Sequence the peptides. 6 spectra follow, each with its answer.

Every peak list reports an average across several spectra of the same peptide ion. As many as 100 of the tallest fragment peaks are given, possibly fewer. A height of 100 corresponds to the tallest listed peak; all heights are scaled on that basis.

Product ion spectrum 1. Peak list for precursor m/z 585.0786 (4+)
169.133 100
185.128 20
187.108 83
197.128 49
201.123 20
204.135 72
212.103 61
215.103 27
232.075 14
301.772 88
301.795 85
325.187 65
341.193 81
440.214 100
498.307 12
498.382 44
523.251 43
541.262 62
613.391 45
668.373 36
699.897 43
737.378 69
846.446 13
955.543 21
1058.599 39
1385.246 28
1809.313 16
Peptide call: PNLDTITALPVQGLHVDLVHGK
Confidence: 90%
Alternative assignments: none in contention
Assigned peaks: {"204.135": "y2", "341.193": "y3", "668.373": "y6", "699.897": "y13 2+", "212.103": "b2", "325.187": "b3", "440.214": "b4", "541.262": "b5", "187.108": "y2-NH3", "523.251": "b5-H2O", "737.378": "b7-H2O", "169.133": "internal PV-CO", "185.128": "internal AL", "197.128": "internal PV", "215.103": "internal VD"}

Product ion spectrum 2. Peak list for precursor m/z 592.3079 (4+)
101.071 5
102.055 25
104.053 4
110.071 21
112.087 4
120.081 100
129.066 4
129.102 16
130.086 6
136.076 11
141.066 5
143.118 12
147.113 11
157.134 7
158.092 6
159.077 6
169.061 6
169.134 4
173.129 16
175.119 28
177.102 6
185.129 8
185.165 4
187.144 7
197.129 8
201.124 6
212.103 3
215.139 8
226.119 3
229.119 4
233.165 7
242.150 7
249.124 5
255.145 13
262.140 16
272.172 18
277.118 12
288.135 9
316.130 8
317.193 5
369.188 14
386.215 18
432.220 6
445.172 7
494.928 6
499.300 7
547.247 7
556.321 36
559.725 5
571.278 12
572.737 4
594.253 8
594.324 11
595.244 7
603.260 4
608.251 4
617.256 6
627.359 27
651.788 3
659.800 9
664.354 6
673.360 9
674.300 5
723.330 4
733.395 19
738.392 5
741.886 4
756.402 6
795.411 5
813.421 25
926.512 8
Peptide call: QGFELDATHGTAIVLGEAGINPR
Confidence: 90%
Alternative assignments: none in contention
Assigned peaks: {"175.119": "y1", "272.172": "y2", "386.215": "y3", "499.300": "y4", "556.321": "y5", "627.359": "y6", "756.402": "y7", "813.421": "y8", "926.512": "y9", "255.145": "y2-NH3", "369.188": "y3-NH3", "738.392": "y7-H2O", "795.411": "y8-H2O", "169.061": "b2-NH3", "316.130": "b3-NH3", "445.172": "b4-NH3", "101.071": "a1", "158.092": "a2", "129.066": "internal AG", "141.066": "internal GT-H2O", "157.134": "internal AI-CO", "159.077": "internal GT", "185.129": "internal AI", "201.124": "internal LD-CO", "212.103": "internal NP", "229.119": "internal LD", "242.150": "internal AGI", "249.124": "internal FE-CO", "277.118": "internal FE", "102.055": "E immonium", "110.071": "H immonium", "112.087": "R-NH3 immonium", "120.081": "F immonium"}

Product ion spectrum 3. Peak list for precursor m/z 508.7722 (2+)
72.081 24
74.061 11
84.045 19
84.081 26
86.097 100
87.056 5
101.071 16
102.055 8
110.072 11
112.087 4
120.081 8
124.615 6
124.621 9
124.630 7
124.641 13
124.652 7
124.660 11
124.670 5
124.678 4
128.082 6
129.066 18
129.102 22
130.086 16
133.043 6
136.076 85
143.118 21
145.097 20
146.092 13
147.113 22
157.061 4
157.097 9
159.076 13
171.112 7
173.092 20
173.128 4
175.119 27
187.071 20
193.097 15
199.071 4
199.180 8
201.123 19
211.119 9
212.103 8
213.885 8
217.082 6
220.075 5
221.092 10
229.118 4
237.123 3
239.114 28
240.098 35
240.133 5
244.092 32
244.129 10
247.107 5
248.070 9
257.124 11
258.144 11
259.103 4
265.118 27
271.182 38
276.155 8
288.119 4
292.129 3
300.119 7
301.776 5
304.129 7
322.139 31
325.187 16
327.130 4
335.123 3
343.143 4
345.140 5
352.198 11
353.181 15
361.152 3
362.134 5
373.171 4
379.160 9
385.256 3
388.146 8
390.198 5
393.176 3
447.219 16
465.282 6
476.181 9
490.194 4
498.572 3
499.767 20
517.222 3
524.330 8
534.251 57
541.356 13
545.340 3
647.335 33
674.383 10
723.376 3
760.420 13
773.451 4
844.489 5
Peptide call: QQIISGNEK
Confidence: 99%
Alternative assignments: none in contention
Assigned peaks: {"147.113": "y1", "276.155": "y2", "390.198": "y3", "447.219": "y4", "534.251": "y5", "647.335": "y6", "760.420": "y7", "257.124": "b2", "129.102": "y1-H2O", "130.086": "y1-NH3", "258.144": "y2-H2O", "373.171": "y3-NH3", "517.222": "y5-NH3", "239.114": "b2-H2O", "240.098": "b2-NH3", "352.198": "b3-H2O", "353.181": "b3-NH3", "465.282": "b4-H2O", "723.376": "b7-H2O", "101.071": "a1", "499.767": "parent-H2O 2+", "259.103": "internal SGN", "388.146": "internal SGNE", "84.045": "E-H2O immonium", "84.081": "K-NH3 immonium", "86.097": "L/I immonium", "87.056": "N immonium", "102.055": "E immonium"}

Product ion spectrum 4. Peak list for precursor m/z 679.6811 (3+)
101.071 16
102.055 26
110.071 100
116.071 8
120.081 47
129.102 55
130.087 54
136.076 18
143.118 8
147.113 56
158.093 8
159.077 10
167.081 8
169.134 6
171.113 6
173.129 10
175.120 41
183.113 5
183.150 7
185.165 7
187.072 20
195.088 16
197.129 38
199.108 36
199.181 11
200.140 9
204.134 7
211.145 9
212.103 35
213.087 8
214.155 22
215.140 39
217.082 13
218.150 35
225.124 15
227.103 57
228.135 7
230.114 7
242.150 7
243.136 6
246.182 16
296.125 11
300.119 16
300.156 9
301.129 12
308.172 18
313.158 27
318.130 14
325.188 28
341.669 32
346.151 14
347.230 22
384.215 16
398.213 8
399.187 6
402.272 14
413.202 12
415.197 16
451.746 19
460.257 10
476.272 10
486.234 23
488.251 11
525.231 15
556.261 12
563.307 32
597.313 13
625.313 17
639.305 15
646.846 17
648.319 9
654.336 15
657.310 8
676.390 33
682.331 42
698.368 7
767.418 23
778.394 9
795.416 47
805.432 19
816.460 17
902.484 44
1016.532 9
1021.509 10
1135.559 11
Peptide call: PNLYHGLPENPEISETVK
Confidence: 99%
Alternative assignments: none in contention
Assigned peaks: {"147.113": "y1", "246.182": "y2", "347.230": "y3", "476.272": "y4", "563.307": "y5", "676.390": "y6", "805.432": "y7", "902.484": "y8", "451.746": "y8 2+", "1016.532": "y9", "212.103": "b2", "325.188": "b3", "488.251": "b4", "625.313": "b5", "313.158": "b5 2+", "682.331": "b6", "341.669": "b6 2+", "795.416": "b7", "398.213": "b7 2+", "1021.509": "b9", "1135.559": "b10", "129.102": "y1-H2O", "130.087": "y1-NH3", "778.394": "b7-NH3", "460.257": "a4", "597.313": "a5", "654.336": "a6", "767.418": "a7", "143.118": "internal GL-CO", "171.113": "internal GL", "183.150": "internal LP-CO", "195.088": "internal HG", "199.108": "internal PE-CO", "200.140": "internal NL-CO", "211.145": "internal LP", "215.140": "internal EI-CO", "217.082": "internal SE", "225.124": "internal EI-H2O", "227.103": "internal PE", "228.135": "internal NL", "243.136": "internal EI", "300.119": "internal SET-H2O", "301.129": "internal YH", "308.172": "internal HGL", "318.130": "internal SET", "556.261": "internal PEISE", "657.310": "internal PEISET", "102.055": "E immonium", "110.071": "H immonium", "136.076": "Y immonium"}

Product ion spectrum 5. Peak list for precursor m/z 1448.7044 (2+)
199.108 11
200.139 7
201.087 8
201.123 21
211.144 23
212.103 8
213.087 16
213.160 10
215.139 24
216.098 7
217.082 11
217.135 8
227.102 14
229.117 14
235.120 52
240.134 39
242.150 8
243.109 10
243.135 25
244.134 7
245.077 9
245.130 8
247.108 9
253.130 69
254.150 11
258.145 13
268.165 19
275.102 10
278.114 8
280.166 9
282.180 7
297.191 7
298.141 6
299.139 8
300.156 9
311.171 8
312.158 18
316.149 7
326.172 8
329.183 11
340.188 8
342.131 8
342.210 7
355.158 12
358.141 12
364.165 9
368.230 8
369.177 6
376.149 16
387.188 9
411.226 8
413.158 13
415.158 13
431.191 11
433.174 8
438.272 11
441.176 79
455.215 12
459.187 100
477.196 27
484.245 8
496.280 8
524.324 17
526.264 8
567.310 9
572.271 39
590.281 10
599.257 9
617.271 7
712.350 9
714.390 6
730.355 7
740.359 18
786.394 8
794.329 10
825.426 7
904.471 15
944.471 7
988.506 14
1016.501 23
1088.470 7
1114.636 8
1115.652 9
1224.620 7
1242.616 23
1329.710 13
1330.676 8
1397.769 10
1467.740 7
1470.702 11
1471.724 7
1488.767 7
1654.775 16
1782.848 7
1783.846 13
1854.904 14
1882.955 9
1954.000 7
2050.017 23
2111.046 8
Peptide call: Q(pyro)YTTLEKPVAGAPQVLEFFSFFC(cam)PH
Confidence: 99%
Alternative assignments: none in contention
Assigned peaks: {"253.130": "y2", "413.158": "y3", "794.329": "y6", "1088.470": "y8", "1654.775": "y13", "1782.848": "y15", "2050.017": "y18", "275.102": "b2", "376.149": "b3", "477.196": "b4", "590.281": "b5", "944.471": "b8", "1242.616": "b12", "1467.740": "b14", "235.120": "y2-H2O", "1016.501": "y18-H2O 2+", "358.141": "b3-H2O", "459.187": "b4-H2O", "572.271": "b5-H2O", "1224.620": "b12-H2O", "247.108": "a2", "268.165": "internal PVA", "438.272": "internal PQVL", "567.310": "internal PQVLE", "714.390": "internal PQVLEF", "1783.846": "y15 iso1"}

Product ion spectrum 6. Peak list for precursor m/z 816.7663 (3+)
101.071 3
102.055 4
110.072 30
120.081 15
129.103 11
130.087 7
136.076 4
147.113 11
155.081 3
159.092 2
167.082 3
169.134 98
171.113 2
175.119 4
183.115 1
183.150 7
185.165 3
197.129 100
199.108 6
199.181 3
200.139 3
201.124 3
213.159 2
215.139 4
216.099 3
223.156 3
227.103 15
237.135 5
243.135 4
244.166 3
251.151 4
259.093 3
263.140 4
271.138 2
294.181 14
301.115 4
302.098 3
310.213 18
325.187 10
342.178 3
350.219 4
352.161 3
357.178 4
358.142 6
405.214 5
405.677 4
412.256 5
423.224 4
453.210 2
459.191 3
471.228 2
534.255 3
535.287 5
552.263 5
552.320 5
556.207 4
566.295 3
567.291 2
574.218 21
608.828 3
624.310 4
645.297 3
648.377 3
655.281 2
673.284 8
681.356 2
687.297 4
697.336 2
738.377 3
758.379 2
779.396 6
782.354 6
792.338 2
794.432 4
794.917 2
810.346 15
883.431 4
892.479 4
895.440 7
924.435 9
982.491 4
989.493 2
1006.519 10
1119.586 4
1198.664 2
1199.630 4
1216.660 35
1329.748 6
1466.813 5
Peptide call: PVLPEMTDVHLPLNLNIEEFK
Confidence: 99%
Alternative assignments: none in contention
Assigned peaks: {"147.113": "y1", "294.181": "y2", "423.224": "y3", "552.263": "y4", "779.396": "y6", "892.479": "y7", "1006.519": "y8", "1216.660": "y10", "608.828": "y10 2+", "1329.748": "y11", "1466.813": "y12", "197.129": "b2", "310.213": "b3", "883.431": "b8", "982.491": "b9", "129.103": "y1-H2O", "130.087": "y1-NH3", "405.214": "y3-H2O", "534.255": "y4-H2O", "989.493": "y8-NH3", "1198.664": "y10-H2O", "1199.630": "y10-NH3", "169.134": "a2", "185.165": "internal VL-CO", "199.108": "internal PE-CO", "213.159": "internal VL", "215.139": "internal IE-CO", "223.156": "internal HL-CO", "227.103": "internal PE", "237.135": "internal VH", "243.135": "internal IE", "251.151": "internal HL", "259.093": "internal EE", "325.187": "internal PLN", "342.178": "internal NLN", "350.219": "internal VHL", "352.161": "internal DVH", "357.178": "internal NIE", "358.142": "internal PEM", "453.210": "internal TDVH", "459.191": "internal PEMT", "471.228": "internal LPEM", "552.320": "internal PLNLN", "574.218": "internal PEMTD", "673.284": "internal PEMTDV", "102.055": "E immonium", "110.072": "H immonium", "120.081": "F immonium"}

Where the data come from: Biological source: Escherichia coli. Fragmentation technique: HCD.